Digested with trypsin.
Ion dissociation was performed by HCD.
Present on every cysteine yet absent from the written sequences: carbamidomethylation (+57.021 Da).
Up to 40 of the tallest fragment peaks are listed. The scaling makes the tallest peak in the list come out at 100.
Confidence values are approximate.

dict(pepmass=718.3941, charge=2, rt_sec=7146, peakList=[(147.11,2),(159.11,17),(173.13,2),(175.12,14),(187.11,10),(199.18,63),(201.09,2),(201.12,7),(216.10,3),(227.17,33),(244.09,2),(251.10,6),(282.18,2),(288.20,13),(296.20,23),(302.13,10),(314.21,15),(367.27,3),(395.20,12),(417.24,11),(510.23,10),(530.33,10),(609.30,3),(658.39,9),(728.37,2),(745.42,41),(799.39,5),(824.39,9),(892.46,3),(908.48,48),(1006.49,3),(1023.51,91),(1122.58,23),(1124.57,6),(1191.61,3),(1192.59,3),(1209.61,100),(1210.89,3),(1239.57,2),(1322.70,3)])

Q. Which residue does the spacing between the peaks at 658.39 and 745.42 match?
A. A difference of 87.03 is observed; it matches serine (S), residue mass 87.03.

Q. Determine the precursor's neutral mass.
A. By the relation M = (m/z − 1.00728) × 2, M is 1434.774 Da.

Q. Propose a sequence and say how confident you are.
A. LLSVDYSQIELR
Est. probability: 0.99

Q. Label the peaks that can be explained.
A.
159.11 int(SV-CO)
173.13 int(LS-CO)
175.12 y1
187.11 int(SV)
199.18 a2
201.12 int(LS)
216.10 int(SQ)
227.17 b2
251.10 int(YS)
288.20 y2
296.20 b3-H2O
302.13 int(SVD)
314.21 b3
417.24 y3
530.33 y4
658.39 y5
745.42 y6
908.48 y7
1006.49 y8-NH3
1023.51 y8
1122.58 y9
1192.59 y10-NH3
1209.61 y10
1322.70 y11

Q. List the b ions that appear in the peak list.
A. b2 and b3.

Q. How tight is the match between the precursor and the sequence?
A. +1.3 ppm, based on a calculated m/z of 718.3932.

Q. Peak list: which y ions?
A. y1, y2, y3, y4, y5, y6, y7, y8, y9, y10 and y11.